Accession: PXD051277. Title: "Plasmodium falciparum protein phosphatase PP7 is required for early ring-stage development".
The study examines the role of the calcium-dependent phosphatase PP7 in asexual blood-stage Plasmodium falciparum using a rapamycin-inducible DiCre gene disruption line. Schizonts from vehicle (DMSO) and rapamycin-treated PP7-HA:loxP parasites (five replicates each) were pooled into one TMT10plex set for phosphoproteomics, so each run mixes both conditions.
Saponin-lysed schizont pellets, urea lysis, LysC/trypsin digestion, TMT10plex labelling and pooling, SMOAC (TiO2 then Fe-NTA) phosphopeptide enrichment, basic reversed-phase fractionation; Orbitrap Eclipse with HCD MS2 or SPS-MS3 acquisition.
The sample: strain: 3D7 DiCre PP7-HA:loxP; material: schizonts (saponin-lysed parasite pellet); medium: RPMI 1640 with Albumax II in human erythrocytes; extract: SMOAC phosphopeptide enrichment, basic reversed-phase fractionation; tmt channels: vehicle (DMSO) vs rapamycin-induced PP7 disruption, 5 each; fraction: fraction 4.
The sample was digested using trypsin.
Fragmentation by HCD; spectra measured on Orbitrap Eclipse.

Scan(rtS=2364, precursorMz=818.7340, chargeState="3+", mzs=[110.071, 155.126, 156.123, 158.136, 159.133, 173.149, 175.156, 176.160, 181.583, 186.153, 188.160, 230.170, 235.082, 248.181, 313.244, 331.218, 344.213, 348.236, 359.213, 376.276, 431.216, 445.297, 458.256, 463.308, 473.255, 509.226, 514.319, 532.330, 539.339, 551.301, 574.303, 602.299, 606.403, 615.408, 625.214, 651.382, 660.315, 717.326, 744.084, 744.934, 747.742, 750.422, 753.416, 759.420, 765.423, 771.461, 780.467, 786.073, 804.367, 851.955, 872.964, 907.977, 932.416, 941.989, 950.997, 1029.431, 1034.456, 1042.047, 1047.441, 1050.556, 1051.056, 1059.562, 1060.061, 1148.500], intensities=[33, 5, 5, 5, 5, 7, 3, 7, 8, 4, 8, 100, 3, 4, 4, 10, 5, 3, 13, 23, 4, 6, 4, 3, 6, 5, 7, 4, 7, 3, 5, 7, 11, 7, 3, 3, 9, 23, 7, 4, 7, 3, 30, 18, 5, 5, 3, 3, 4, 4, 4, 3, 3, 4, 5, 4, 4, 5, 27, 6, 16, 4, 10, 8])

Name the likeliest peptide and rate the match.
(+229.16)-ENEDTNDIAK(+229.16)RS(+79.97)S(+79.97)K(+229.16) (85%) / (+229.16)-ENEDT(+79.97)NDIAK(+229.16)RS(+79.97)SK(+229.16) (10%)
The peaks do not settle the modification site.

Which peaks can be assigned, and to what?
376.276: y1
359.213: b1
473.255: b2
602.299: b3
717.326: b4
932.416: b6
1047.441: b7
872.964: b11++
445.297: y2-H3PO4
1029.431: b7-H2O
331.218: a1
574.303: a3
786.073: precursor-H3PO4+++
230.170: tag ion

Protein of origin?
VPS13 domain-containing protein, putative (PF3D7_1346400, C0H5H6), residues 2092 to 2105.